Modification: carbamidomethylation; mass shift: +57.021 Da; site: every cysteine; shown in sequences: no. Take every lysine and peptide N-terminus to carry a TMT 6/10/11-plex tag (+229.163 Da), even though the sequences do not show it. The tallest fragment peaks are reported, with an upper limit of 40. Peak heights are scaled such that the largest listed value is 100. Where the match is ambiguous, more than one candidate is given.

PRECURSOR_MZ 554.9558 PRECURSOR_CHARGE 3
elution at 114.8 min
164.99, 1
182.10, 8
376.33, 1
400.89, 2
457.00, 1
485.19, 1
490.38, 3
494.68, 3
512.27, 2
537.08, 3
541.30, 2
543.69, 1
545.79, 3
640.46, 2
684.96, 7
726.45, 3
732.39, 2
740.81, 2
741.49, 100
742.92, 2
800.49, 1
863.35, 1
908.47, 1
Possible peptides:
1. ILALCMGNHELY (highly likely, 90%)
Modifications: only the fixed ones; Elemental formula: C71[13C]4H120N17[15N]O20S2; Error: -1.0 ppm; Intensity explained: 81%; Peptide ends: one end was not made by the enzyme
Assignments:
  182.10 y1
  494.68 b7²⁺
  640.46 b4
  684.96 b10²⁺
  741.49 b11²⁺
  800.49 b5
  863.35 y7

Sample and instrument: The analysed material came from Homo sapiens. Sample details: fraction: 2. The proteins underwent trypsin digestion. The measurements used Orbitrap Fusion Lumos as the mass spectrometer and CID for fragmentation. The fragment scans are low resolution (about ±0.5 m/z).